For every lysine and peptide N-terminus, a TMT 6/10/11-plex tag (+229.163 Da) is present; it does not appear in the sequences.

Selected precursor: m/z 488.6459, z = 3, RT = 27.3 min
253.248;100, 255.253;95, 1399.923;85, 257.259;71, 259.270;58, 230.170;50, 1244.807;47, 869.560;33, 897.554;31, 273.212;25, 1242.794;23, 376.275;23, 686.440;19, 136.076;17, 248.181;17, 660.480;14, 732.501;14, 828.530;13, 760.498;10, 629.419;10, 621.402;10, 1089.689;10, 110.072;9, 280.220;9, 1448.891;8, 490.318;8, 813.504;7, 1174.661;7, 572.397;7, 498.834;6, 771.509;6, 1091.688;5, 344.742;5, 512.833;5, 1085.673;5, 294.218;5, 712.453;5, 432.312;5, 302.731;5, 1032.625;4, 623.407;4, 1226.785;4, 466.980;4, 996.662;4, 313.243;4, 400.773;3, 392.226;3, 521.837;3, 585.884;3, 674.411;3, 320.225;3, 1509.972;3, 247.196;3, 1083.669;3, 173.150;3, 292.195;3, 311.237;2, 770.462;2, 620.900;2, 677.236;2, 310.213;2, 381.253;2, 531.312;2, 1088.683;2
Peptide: KTM[Oxidation]GPVK (0.90)
Theoretical neutral mass: 1462.9150 Da; Precursor mass error: +0.6 ppm; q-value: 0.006; Neutral mass: 1462.916 Da; Order not shown by the fragments: P5-V6
Fragment ions: 376.28 is y1+ +K, 572.40 is y3+ +PV, 629.42 is y4+ +G, 294.22 is b1++ +K, 344.74 is b2++ +T, 712.45 is y5-CH4SO+, 813.50 is y6-CH4SO+, 771.51 is b3-CH4SO+, 828.53 is b4-CH4SO+, 660.48 is a2+, 230.17 is whole tag

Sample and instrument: The biological material was derived from Lathyrus oleraceus subsp. oleraceus. Sample conditions: material: seed protein isolate. Protein cleavage by trypsin. Note that the instrument was Q Exactive.